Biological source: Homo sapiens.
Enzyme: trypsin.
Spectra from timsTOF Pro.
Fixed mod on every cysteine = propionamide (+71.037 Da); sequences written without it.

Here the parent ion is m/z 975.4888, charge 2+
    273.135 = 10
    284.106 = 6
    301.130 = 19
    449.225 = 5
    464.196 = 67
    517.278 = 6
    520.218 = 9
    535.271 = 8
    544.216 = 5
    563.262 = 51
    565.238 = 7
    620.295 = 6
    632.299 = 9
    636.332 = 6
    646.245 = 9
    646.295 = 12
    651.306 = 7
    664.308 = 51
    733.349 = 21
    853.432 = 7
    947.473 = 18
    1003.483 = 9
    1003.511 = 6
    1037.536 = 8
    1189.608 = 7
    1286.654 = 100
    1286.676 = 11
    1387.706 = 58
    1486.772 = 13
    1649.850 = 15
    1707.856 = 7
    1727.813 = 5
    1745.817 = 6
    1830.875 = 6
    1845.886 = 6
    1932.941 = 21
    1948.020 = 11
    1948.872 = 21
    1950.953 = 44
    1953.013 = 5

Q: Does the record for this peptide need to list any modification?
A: Nope.

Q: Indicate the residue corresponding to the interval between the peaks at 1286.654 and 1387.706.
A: A difference of 101.052 is observed; it matches threonine (T), residue mass 101.048.

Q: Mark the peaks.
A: y4 = 517.278; y5 +D = 632.299; y6 +T = 733.349; y8 +TI = 947.473; y10 +EI = 1189.608; y11 +P = 1286.654; y12 +T = 1387.706; y13 +V = 1486.772; y14 +Y = 1649.850; b2 +NW = 301.130; b3 +Y = 464.196; b4 +V = 563.262; b5 +T = 664.308; b8 +PEI = 1003.483; b2-17 = 284.106; b5-18 = 646.295; a2 = 273.135; a4 = 535.271

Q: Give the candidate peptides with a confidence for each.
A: NWYVTPEITITDNDLR (confident)

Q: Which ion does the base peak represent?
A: m/z 1286.654 is identified as y11, representing the last 11 residues (PEITITDNDLR), charge 1+.